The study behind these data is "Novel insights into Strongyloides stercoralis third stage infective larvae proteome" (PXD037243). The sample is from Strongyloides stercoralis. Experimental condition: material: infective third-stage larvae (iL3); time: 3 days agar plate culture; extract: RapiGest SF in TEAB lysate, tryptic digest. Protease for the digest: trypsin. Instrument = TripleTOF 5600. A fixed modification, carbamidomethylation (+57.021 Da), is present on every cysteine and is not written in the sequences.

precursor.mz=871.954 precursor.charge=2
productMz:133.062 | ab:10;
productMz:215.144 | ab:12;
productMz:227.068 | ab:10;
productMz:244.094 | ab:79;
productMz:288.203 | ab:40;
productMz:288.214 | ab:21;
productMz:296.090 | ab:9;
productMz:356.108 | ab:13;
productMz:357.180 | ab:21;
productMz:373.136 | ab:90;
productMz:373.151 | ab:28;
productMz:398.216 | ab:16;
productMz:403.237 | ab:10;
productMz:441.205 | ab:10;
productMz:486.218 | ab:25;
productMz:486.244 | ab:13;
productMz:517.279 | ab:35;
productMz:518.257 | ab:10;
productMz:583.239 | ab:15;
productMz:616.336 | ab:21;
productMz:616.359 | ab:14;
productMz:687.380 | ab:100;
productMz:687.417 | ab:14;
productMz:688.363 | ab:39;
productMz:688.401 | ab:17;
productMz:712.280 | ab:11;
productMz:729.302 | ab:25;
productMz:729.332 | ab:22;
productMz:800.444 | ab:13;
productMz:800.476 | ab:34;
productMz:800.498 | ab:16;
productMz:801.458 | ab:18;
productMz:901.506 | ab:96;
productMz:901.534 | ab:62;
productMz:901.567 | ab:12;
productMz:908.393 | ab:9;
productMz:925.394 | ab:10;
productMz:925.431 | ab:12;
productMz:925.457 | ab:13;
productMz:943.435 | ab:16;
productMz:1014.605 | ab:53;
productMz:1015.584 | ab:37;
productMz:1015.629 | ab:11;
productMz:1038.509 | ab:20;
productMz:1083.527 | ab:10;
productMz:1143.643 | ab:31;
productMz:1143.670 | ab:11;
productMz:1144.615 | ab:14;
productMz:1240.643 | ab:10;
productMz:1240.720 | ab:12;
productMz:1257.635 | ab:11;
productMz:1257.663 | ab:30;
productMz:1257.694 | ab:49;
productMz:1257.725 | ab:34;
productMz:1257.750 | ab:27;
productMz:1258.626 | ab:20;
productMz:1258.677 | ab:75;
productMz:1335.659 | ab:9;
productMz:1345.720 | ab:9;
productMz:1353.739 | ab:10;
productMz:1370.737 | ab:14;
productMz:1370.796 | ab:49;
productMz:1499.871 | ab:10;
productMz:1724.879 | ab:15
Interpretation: DQEINELTIAVNDLR, probability 99%
Elemental formula: C73H123N21O28
Theoretical neutral mass: 1741.8846 Da
Stretches of unproven order: D1-Q2, L14-R15
Peak identities:
227.068  b2-17
244.094  b2
288.203  y2
356.108  b3-17
357.180  EIN internal
373.136  b3
403.237  y3
486.218  b4
517.279  y4
583.239  b5-17
616.336  y5
687.380  y6
712.280  b6-17
729.302  b6
800.476  y7
901.506  y8
925.431  b8-18
943.435  b8
1014.605  y9
1038.509  b9-18
1143.643  y10
1240.643  y11-17
1257.694  y11
1353.739  y12-17
1370.737  y12